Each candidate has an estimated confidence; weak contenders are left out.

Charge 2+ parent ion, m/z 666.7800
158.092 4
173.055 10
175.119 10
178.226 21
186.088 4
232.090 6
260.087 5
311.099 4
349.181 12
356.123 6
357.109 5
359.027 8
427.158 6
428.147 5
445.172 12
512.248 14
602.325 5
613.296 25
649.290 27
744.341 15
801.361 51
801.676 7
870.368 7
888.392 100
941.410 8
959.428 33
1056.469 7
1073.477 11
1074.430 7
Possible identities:
- DGSNASGMTYSSR (99%)
Modified residues: none; Precursor error: +3.2 ppm; Matched intensity: 80%; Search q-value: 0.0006; Protein match: fructose-bisphosphatase (K7WMY0); Order taken from the database: D1-G2
Peak labels: y1-17 158.092; b2 173.055; y1 175.119; internal-NA 186.088; a3 232.090; b3 260.087; y3 349.181; b4-18 356.123; b4-17 357.109; b5-18 427.158; b5-17 428.147; b5 445.172; y4 512.248; y5 613.296; y6 744.341; y7 801.361; y8-18 870.368; y8 888.392; y9-18 941.410; y9 959.428; y10 1073.477

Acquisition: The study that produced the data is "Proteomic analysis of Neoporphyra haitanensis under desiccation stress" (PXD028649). Sample species: Pyropia haitanensis. Sample details: material: thalli; treatment: hydrated (control). Protein digestion was performed with trypsin. Instrument used: Orbitrap Fusion Lumos. Fragmentation used: HCD.